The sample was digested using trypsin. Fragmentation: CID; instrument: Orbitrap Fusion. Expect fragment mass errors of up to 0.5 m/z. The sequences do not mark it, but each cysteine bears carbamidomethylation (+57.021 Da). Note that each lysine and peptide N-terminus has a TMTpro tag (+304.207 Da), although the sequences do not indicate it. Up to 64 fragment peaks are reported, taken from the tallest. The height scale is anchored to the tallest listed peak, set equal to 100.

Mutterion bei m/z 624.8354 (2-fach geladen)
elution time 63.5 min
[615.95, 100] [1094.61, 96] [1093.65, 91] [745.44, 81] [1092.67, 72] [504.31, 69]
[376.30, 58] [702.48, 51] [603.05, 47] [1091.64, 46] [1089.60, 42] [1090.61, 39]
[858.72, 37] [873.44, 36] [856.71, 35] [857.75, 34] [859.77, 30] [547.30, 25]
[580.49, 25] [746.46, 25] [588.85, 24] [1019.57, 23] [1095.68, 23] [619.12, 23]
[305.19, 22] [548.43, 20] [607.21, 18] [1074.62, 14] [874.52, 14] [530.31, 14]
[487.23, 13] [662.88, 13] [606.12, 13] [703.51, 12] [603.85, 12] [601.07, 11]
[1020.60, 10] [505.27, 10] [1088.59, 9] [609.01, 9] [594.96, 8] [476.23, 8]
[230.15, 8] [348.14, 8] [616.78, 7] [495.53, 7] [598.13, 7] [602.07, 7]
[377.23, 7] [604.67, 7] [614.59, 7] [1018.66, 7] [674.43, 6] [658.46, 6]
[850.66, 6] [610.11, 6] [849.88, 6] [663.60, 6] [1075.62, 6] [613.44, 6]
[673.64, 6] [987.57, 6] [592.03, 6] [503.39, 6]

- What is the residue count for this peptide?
  Residues: 9.

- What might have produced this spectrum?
  AQPTPGMSR [near certain, 99%]

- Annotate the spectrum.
  615.95 [p-H2O^2]; 745.44 [y(7)]; 504.31 [b(2)]; 376.30 [b(1)]; 702.48 [b(4)]; 873.44 [y(8)]; 547.30 [y(5)]; 746.46 [y(7) isotope]; 1074.62 [b(8)]; 874.52 [y(8) isotope]; 530.31 [y(5)-NH3]; 487.23 [b(2)-NH3]; 703.51 [b(4) isotope]; 505.27 [b(2) isotope]; 476.23 [a(2)]; 377.23 [b(1) isotope]; 674.43 [a(4)]; 1075.62 [b(8) isotope]; 987.57 [b(7)]

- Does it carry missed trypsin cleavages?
  No, none.

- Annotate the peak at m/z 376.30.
  m/z 376.30 is due to b(1), that is, the first residue (A), charge 1+.